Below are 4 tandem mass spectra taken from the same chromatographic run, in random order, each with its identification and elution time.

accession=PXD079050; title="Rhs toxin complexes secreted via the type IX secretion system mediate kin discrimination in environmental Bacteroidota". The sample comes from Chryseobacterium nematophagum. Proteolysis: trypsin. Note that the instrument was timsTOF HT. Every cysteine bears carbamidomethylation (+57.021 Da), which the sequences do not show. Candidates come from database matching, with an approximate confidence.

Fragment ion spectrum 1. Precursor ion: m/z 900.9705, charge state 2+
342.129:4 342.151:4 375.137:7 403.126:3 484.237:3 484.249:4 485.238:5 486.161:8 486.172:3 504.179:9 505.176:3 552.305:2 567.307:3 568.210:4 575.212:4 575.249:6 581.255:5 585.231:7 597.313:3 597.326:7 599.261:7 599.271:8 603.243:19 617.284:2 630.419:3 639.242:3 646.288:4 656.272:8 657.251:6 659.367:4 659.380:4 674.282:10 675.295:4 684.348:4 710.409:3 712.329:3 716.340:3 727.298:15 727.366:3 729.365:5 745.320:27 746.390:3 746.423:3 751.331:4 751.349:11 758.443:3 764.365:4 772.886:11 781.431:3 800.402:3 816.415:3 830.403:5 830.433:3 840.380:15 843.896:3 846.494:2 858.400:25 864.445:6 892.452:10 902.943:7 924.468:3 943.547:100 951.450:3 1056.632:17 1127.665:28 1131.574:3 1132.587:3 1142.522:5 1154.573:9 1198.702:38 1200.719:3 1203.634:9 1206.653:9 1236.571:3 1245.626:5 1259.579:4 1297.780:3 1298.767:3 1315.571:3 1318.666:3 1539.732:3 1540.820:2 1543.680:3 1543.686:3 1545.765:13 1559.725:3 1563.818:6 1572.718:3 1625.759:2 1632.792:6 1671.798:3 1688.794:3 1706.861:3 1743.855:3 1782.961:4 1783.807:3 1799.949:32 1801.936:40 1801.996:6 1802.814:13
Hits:
1. EMNEVAAIPTDVAIISK | 0.99
Fragment ions: 630.419 [y6]; 846.494 [y8 +TD]; 943.547 [y9 +P]; 1056.632 [y10 +I]; 1127.665 [y11 +A]; 1198.702 [y12 +A]; 1297.780 [y13 +V]; 375.137 [b3 +EMN]; 504.179 [b4 +E]; 603.243 [b5 +V]; 674.282 [b6 +A]; 745.320 [b7 +A]; 858.400 [b8 +I]; 486.161 [b4-18]; 585.231 [b5-18]; 656.272 [b6-18]; 657.251 [b6-17]; 727.298 [b7-18]; 840.380 [b8-18]; 575.249 [a5]; 646.288 [a6]; 830.403 [a8]; 892.452 [precursor-17^2+]; 597.326 [int. PTDVAI]
Probably mixed in: IGSPEDPSNFVNAVIDK [z=2] - 599.271 [b6]; 758.443 [y7]; 1203.634 [y11]; 1318.666 [y12]
Retention time: 49.7 min

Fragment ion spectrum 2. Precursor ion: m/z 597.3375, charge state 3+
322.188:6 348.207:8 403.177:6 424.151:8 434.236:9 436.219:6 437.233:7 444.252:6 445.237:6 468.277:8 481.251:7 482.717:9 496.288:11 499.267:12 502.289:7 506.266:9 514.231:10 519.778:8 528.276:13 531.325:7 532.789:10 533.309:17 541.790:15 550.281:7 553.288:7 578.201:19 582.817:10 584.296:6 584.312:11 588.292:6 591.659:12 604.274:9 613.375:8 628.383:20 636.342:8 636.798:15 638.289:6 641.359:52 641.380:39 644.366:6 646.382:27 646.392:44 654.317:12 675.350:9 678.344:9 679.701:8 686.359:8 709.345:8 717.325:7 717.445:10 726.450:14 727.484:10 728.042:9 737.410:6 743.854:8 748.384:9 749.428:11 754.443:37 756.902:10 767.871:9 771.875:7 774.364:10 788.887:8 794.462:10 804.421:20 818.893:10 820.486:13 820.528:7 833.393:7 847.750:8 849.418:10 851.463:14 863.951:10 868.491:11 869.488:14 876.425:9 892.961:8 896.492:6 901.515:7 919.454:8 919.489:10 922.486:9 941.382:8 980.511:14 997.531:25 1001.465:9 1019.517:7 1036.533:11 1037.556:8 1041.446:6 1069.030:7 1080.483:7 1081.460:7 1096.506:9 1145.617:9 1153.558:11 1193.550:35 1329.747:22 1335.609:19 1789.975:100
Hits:
1. RIEELLNEFLETRK | 0.99
Fragment ions: 533.309 [y4]; 646.392 [y5 +L]; 922.486 [y7 +EF]; 1036.533 [y8 +N]; 528.276 [b4]; 641.359 [b5 +L]; 754.443 [b6 +L]; 868.491 [b7 +N]; 997.531 [b8 +E]; 499.267 [b8^2+]; 628.383 [y5-18]; 1019.517 [y8-17]; 737.410 [b6-17]; 851.463 [b7-17]; 980.511 [b8-17]; 726.450 [a6]; 591.659 [precursor-17^3+]; 1789.975 [precursor]
Retention time: 50.6 min

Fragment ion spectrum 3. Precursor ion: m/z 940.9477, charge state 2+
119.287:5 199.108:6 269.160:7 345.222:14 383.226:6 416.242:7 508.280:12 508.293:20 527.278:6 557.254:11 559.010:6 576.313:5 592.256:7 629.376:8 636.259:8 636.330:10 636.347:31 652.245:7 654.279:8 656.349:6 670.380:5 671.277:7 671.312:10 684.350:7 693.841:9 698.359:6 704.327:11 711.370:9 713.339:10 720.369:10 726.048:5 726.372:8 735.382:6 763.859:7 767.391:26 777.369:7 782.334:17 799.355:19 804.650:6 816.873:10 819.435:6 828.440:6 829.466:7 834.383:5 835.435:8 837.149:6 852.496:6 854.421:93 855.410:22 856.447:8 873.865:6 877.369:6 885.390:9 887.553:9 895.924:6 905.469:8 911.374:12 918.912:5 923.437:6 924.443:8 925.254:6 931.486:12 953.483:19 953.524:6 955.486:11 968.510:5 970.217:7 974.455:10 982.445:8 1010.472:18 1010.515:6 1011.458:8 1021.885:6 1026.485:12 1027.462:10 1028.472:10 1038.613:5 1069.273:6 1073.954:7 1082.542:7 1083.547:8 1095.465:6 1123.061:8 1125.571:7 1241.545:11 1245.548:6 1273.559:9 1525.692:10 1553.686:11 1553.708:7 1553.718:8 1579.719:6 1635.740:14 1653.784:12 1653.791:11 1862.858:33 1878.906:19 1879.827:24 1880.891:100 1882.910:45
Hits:
1. IDVDNNQEVSMQYGIR | 0.99
Fragment ions: 345.222 [y3 +GIR]; 508.293 [y4 +Y]; 636.347 [y5 +Q]; 767.391 [y6 +M]; 854.421 [y7 +S]; 953.483 [y8 +V]; 1082.542 [y9 +E]; 1553.708 [y13]; 777.369 [y13^2+]; 557.254 [b5]; 671.312 [b6 +N]; 799.355 [b7 +Q]; 1027.462 [b9 +EV]; 1245.548 [b11 +SM]; 1635.740 [y14-17]; 654.279 [b6-17]; 782.334 [b7-17]; 911.374 [b8-17]; 1880.891 [precursor]; 1028.472 [b9 13C]; 1083.547 [y9 13C]
Retention time: 59.5 min

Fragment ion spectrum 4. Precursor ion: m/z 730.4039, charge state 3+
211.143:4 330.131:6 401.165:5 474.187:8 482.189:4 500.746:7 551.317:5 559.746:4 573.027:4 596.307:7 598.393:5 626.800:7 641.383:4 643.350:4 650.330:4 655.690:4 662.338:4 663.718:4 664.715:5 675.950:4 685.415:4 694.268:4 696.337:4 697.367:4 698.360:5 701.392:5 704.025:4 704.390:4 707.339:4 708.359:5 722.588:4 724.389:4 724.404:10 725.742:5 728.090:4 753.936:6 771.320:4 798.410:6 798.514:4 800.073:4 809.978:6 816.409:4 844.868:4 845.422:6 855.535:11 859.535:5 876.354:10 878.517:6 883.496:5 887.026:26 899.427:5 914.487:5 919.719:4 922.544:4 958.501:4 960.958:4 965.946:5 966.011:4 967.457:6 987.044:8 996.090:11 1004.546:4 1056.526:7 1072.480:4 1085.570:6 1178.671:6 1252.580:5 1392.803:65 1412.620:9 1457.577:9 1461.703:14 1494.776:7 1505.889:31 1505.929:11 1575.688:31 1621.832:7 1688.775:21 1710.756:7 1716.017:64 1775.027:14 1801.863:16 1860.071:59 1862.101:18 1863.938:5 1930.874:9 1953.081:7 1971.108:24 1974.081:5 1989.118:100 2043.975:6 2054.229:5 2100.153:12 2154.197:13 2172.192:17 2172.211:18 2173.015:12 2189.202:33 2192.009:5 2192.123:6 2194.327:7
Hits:
1. AEESGPLLITHWGLSGPAILK | 0.99
Fragment ions: 598.393 [y6]; 685.415 [y7 +S]; 798.514 [y8 +L]; 855.535 [y9 +G]; 1178.671 [y11 +HW]; 1392.803 [y13 +IT]; 1505.889 [y14 +L]; 809.978 [y15^2+ +L]; 1716.017 [y16 +P]; 887.026 [y17^2+ +G]; 1860.071 [y18 +S]; 1989.118 [y19 +E]; 330.131 [b3 +AEE]; 474.187 [b5 +SG]; 878.517 [y17-17^2+]; 1971.108 [y19-18]; 2100.153 [y20-18]; 724.404 [precursor-18^3+]; 2189.202 [precursor]; 211.143 [int. PL]
Retention time: 57.3 min